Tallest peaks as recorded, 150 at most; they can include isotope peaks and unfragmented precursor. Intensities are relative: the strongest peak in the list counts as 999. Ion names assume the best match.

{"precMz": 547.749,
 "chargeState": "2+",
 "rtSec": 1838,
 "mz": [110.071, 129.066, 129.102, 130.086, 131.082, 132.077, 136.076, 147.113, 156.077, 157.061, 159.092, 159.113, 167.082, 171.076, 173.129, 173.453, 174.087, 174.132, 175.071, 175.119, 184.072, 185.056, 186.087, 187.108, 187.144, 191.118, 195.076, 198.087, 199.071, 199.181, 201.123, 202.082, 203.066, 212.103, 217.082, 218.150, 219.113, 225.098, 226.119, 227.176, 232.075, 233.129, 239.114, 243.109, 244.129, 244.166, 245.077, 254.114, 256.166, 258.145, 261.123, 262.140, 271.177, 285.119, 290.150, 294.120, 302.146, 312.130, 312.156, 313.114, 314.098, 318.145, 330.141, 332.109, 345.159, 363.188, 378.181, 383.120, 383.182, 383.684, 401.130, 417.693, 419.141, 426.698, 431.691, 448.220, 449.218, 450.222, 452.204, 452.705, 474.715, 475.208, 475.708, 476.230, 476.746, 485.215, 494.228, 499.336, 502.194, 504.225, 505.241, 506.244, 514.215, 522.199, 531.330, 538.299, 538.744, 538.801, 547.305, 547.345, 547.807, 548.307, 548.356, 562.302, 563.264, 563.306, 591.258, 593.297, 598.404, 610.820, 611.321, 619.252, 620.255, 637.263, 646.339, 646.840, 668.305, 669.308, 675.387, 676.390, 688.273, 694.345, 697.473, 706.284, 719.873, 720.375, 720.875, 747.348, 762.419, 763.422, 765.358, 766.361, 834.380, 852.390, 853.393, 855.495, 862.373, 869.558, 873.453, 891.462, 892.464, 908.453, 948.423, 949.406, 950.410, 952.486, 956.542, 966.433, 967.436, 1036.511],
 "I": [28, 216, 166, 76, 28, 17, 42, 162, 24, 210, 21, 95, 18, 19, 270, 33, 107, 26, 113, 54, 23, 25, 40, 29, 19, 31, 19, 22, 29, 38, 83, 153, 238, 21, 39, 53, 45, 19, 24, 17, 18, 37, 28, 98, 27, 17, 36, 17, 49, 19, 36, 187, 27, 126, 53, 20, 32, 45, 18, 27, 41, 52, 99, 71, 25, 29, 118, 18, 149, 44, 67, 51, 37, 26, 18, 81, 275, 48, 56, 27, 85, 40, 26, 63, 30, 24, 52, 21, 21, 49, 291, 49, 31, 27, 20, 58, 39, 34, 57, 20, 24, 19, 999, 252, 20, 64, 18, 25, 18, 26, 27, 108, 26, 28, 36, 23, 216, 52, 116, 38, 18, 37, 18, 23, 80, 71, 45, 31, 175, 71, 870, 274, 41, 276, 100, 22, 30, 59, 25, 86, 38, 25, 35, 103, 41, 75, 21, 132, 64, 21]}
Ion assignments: 147.113 -> y1 +K; 262.140 -> y2 +D; 448.220 -> y3 +W; 505.241 -> y4 +G; 668.305 -> y5 +Y; 765.358 -> y6 +P; 383.182 -> y6²⁺; 852.390 -> y7 +S; 426.698 -> y7²⁺; 966.433 -> y8 +N; 129.066 -> b2 +GA; 243.109 -> b3 +N; 330.141 -> b4 +S; 129.102 -> y1-H2O; 130.086 -> y1-NH3; 244.129 -> y2-H2O; 747.348 -> y6-H2O; 834.380 -> y7-H2O; 417.693 -> y7-H2O²⁺; 948.423 -> y8-H2O; 949.406 -> y8-NH3; 474.715 -> y8-H2O²⁺; 475.208 -> y8-NH3²⁺; 225.098 -> b3-H2O; 312.130 -> b4-H2O; 313.114 -> b4-NH3; 302.146 -> a4; 538.744 -> precursor-H2O²⁺; 174.087 -> int(NS-CO); 184.072 -> int(NS-H2O); 186.087 -> int(AN); 202.082 -> int(NS); 233.129 -> int(PY-CO); 261.123 -> int(PY); 318.145 -> int(PYG); 504.225 -> int(PYGW); 522.199 -> int(YGWD); 619.252 -> int(PYGWD); 136.076 -> Y immonium; 159.092 -> W immonium; 383.684 -> y6²⁺ 13C; 475.708 -> y8-NH3²⁺ 13C; 506.244 -> y4 13C; 620.255 -> int(PYGWD) 13C; 669.308 -> y5 13C; 766.361 -> y6 13C; 853.393 -> y7 13C; 950.410 -> y8-NH3 13C; 967.436 -> y8 13C
Peptide candidates:
- GANSPYGWDK, probability 99%
Explained intensity: 45%; Bond coverage: 8 of 9; Source protein: Formate dehydrogenase, iron-sulfur subunit FdhB (fdhB2, A0AA86AP57); Location: 181-190; Species: Sulfurospirillum multivorans; Neutral mass: 1093.483 Da; Residues the ladder does not order: G1-A2
Another precursor seems to contribute: SDESLIAC(cam)AK/2 at m/z 547.26, with 203.066 -> b2; 218.150 -> y2; 332.109 -> b3; 378.181 -> y3; 419.141 -> b4; 449.218 -> y4; 562.302 -> y5; 675.387 -> y6; 762.419 -> y7; 891.462 -> y8

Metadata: Species listed for the study: Sulfurospirillum multivorans and Sulfurospirillum cavolei NBRC 109482. Proteolytic enzyme: trypsin. The measurements used Orbitrap Fusion as the mass spectrometer and HCD for fragmentation.